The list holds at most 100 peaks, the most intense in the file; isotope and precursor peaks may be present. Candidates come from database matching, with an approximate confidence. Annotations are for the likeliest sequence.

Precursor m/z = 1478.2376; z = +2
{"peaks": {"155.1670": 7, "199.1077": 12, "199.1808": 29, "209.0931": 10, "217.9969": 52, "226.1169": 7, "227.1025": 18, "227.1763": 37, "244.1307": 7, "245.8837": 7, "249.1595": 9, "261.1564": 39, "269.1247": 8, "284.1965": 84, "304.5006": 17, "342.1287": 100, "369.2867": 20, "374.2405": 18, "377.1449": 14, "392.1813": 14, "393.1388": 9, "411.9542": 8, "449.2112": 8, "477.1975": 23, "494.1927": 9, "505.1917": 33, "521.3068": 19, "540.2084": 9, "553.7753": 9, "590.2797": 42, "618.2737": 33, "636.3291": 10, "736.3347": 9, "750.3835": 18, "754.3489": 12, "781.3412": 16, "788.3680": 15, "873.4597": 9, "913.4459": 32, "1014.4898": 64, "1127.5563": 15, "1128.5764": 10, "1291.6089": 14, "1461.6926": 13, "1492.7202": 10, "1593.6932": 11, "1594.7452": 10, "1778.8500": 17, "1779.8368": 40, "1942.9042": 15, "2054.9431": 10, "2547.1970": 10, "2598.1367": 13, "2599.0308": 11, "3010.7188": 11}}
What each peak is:
199.1808 a2
227.1763 b2
244.1307 y2-NH3
261.1564 y2
284.1965 b3
342.1287 int(PED)
374.2405 y3
377.1449 int(NDF)
392.1813 int(DYL)
393.1388 int(YND)
505.1917 int(PEDY)
521.3068 y4
540.2084 int(YNDF)
618.2737 int(PEDYL)
636.3291 y5
750.3835 y6
781.3412 int(PEDYLY)
913.4459 y7
1014.4898 y8
1127.5563 y9
1492.7202 y12
1778.8500 y15
Proposed sequence: LLGLPEDYLYGQTTTYLTYNDFINK
Match probability: 0.99
Alternatives: nothing close
Modifications: none | Formula: C138H203N29O43 | Calculated monoisotopic mass: 2954.4590 Da | Intensity explained: 57% | Bond coverage: 12 of 24 | From protein: DNA topoisomerase 2-alpha (TOP2A, P11388)

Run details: Sample organism: Homo sapiens. The sample: material: cells; extract: streptavidin pull-down of biotinylated proteins. Cleaved with trypsin. The instrument used was Q Exactive HF. Peaks come from MaxQuant's processed lists, in which most multiply charged fragments are given as 1+.